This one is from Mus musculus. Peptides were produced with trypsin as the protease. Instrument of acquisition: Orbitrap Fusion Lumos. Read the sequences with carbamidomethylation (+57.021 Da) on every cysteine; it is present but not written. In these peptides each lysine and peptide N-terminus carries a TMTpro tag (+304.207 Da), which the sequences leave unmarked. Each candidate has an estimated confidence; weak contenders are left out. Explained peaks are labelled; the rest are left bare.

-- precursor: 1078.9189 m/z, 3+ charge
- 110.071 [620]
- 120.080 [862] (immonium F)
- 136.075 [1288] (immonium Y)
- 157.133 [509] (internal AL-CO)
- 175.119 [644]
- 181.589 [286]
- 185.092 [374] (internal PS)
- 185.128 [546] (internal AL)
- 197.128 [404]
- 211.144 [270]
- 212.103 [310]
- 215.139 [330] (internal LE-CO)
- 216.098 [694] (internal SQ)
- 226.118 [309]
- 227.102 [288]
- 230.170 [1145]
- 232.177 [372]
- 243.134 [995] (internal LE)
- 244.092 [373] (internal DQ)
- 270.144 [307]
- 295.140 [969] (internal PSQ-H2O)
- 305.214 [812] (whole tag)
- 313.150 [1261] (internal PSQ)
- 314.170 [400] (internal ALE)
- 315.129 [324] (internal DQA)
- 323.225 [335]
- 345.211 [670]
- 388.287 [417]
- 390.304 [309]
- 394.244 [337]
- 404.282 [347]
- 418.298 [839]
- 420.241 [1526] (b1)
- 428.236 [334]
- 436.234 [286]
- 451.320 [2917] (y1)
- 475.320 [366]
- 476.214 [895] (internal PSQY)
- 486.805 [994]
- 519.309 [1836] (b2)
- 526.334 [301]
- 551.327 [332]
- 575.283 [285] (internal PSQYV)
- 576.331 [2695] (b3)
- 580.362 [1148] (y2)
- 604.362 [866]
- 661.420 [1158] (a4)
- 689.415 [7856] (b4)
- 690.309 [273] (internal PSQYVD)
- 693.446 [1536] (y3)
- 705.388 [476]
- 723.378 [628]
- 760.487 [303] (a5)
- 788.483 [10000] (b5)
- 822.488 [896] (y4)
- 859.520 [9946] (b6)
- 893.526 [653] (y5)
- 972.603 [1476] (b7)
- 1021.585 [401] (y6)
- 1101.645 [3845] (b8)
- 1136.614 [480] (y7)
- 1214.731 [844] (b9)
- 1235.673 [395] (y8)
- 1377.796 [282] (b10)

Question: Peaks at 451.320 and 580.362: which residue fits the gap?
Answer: The gap is 129.042, which matches glutamate (E), residue mass 129.043.

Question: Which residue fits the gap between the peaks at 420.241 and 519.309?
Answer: Peak-to-peak difference 99.068; matches valine (V), residue mass 99.068.

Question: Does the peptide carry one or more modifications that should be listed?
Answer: No, there is none to report.

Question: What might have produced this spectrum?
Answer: DVGIVALEIYFPSQYVDQAELEK
Confidence: very strong

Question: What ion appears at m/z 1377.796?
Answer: The signal at m/z 1377.796 corresponds to b10, namely the first 10 residues (DVGIVALEIY), charge 1+.

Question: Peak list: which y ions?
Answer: y1, y2, y3, y4, y5, y6, y7 and y8.

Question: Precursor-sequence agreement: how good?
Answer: m/z (calc) = 1078.9192; error = -0.3 ppm.